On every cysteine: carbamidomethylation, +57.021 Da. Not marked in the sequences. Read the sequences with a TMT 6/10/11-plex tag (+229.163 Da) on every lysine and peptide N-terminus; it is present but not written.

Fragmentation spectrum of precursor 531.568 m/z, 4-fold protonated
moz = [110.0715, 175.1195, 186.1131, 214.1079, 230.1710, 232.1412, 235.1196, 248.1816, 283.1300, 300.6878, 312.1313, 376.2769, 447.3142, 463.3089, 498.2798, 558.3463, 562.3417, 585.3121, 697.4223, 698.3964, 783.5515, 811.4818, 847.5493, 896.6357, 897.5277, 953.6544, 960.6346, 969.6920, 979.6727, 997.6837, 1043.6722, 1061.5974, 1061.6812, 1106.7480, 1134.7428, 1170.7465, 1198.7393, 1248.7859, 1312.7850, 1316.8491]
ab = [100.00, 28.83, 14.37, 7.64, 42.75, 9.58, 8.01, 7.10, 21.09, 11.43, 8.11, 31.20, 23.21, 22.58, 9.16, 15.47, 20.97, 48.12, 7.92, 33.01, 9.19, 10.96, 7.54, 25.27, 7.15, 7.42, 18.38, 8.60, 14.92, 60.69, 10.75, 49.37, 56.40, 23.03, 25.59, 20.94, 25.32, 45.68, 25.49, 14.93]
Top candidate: M(+15.99)KLLTHNLLSSHVR
Certainty: 99%
Mods: oxidation on M1
Formula: C88[13C]8H165N25[15N]2O24S
Explained intensity: 65%
Bond coverage: 9 of 13
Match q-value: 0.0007
Protein: Multifunctional methyltransferase subunit TRM112-like protein (TRMT112, Q9UI30)
Location: 1-14
Taxon: Homo sapiens
Precursor neutral mass: 2122.243 Da
Order taken from the database: M1-L3, S11-V13
Labelled peaks: 110.0715 = imm(H); 175.1195 = y1; 230.1710 = cleaved tag; 312.1313 = internal SSH; 498.2798 = y4; 585.3121 = y5; 698.3964 = y6; 783.5515 = b3-CH4SO; 811.4818 = y7; 847.5493 = b3; 896.6357 = b4-CH4SO; 960.6346 = b4; 997.6837 = b5-CH4SO; 1043.6722 = b5-H2O; 1061.6812 = b5; 1134.7428 = b6-CH4SO; 1170.7465 = a6; 1198.7393 = b6; 1248.7859 = b7-CH4SO; 1312.7850 = b7

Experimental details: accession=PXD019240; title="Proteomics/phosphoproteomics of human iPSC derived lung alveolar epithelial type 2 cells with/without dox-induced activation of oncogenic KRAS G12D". The sample derives from Homo sapiens. Recorded for this sample: strain: iPSC line with NKX2-1 GFP and SFTPC tdTomato reporters; material: iPSC-derived alveolar epithelial type 2 cells; genotype: doxycycline-inducible KRAS G12D in AAVS1; extract: whole proteome; tmt mix: doxycycline vs vehicle. The digest was prepared with trypsin. The instrument used was Q Exactive HF-X. Peaks come from MaxQuant's processed lists, in which most multiply charged fragments are given as 1+.